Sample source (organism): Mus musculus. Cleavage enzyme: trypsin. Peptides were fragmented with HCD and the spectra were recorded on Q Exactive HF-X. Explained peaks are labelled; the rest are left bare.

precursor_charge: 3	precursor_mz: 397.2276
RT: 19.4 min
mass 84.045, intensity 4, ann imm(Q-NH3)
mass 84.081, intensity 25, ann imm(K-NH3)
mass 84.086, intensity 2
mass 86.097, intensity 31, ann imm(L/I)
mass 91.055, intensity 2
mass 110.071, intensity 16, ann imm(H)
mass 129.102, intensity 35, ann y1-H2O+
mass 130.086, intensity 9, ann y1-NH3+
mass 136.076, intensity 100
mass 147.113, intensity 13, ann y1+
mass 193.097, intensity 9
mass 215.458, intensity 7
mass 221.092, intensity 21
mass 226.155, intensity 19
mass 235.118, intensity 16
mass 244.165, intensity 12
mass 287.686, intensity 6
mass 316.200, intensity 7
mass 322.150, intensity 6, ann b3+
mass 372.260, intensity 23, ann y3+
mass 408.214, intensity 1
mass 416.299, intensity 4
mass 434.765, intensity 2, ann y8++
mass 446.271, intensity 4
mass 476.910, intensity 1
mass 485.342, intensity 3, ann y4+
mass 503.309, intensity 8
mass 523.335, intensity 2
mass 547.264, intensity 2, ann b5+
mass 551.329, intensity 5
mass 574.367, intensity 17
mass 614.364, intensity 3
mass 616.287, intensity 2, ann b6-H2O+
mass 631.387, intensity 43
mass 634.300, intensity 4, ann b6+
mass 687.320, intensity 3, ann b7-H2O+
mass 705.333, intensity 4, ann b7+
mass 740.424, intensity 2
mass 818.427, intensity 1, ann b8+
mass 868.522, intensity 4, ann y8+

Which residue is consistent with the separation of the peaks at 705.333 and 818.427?
The gap comes to 113.094. The residue that fits is leucine or isoleucine (L/I), residue mass 113.084.

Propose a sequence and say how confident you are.
* SPHPQSALPKK | 0.98

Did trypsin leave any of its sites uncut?
Yes, 1: after K10.